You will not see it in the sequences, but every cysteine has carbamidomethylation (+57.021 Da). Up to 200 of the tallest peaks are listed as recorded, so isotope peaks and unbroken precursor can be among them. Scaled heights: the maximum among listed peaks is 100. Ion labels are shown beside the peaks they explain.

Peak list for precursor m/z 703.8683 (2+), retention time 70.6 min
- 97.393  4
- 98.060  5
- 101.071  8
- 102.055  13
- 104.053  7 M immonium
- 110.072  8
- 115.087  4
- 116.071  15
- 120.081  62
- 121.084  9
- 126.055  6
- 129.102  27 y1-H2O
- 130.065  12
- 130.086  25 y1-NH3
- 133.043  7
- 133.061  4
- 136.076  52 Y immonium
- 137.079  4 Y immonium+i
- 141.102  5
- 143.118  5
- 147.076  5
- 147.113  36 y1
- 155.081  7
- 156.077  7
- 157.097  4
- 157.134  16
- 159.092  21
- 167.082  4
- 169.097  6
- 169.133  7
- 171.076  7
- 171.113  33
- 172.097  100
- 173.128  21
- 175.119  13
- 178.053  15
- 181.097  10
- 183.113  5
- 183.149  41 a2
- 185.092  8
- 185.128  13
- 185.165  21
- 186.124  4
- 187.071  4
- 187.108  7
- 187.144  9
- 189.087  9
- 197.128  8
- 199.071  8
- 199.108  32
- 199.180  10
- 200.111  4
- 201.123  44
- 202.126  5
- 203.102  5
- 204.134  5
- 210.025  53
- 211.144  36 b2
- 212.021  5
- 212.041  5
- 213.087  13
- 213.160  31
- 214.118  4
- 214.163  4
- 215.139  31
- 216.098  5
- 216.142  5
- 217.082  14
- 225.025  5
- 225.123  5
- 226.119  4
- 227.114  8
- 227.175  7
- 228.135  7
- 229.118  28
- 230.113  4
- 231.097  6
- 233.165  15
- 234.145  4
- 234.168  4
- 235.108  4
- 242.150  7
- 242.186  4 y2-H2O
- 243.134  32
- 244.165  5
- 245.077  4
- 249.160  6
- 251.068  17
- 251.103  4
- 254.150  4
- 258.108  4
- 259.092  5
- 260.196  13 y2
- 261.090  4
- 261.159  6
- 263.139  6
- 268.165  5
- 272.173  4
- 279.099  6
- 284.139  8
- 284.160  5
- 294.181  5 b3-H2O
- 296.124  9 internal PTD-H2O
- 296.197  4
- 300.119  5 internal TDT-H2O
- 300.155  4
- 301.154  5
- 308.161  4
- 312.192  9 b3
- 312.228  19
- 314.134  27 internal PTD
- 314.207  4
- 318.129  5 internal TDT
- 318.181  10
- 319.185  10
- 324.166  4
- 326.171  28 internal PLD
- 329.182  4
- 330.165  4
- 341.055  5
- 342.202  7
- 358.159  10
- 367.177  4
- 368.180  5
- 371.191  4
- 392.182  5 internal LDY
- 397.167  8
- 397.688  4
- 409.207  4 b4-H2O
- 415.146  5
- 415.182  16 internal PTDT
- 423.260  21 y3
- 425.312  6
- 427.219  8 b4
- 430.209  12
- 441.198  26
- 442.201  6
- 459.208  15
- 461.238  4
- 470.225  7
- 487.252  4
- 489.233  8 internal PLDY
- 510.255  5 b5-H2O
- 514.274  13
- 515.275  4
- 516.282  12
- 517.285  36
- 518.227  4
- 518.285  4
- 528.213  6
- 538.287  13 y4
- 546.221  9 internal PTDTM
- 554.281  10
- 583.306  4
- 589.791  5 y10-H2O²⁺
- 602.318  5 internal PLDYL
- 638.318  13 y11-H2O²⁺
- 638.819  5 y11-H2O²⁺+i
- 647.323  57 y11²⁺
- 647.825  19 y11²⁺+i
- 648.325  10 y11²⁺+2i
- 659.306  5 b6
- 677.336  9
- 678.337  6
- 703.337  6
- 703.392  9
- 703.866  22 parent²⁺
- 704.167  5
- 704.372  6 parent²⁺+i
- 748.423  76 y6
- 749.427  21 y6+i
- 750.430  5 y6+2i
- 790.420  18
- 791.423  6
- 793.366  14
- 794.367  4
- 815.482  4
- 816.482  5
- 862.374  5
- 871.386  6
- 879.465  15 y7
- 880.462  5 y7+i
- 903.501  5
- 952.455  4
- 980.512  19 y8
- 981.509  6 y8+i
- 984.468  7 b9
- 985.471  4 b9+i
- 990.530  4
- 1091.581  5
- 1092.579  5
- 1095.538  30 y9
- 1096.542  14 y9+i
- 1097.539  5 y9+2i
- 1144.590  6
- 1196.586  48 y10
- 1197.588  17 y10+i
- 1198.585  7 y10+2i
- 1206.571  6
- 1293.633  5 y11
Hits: {"LPTDTMPLDYLK": "99%"}
Mods: none; Formula: C64H103N13O20S; Matched intensity: 37%; Bond coverage: 10 of 11; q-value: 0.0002; Order taken from the database: P7-L8

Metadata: This one is from Porites lobata. The sample: material: coral fragment; extract: host S9 post-mitochondrial protein fraction, tryptic digest. The proteins underwent trypsin digestion. Acquisition: HCD on Q Exactive.